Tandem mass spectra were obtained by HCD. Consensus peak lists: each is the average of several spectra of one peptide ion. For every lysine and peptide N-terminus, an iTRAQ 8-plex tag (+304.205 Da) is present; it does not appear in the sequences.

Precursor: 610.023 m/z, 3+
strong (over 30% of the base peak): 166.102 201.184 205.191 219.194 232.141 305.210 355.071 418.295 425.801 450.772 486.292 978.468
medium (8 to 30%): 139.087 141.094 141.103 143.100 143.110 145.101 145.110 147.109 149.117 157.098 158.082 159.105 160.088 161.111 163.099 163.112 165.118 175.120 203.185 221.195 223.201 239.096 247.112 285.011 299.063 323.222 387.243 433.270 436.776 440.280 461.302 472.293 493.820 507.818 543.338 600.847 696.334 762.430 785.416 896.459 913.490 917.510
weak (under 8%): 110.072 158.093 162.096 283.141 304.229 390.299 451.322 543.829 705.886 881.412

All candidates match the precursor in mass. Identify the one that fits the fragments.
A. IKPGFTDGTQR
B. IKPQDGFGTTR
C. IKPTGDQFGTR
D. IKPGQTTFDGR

(D)
Matching b and y ions: 6 for A, 6 for B, 6 for C and 8 for D.

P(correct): 99%
Peak identities: {"175.120": "y1", "232.141": "y2", "696.334": "y6", "881.412": "y8", "978.468": "y9", "705.886": "y10²⁺", "418.295": "b1", "425.801": "b2²⁺", "158.093": "y1-NH3", "390.299": "a1", "283.141": "internal-PGQ", "305.210": "cleaved tag"}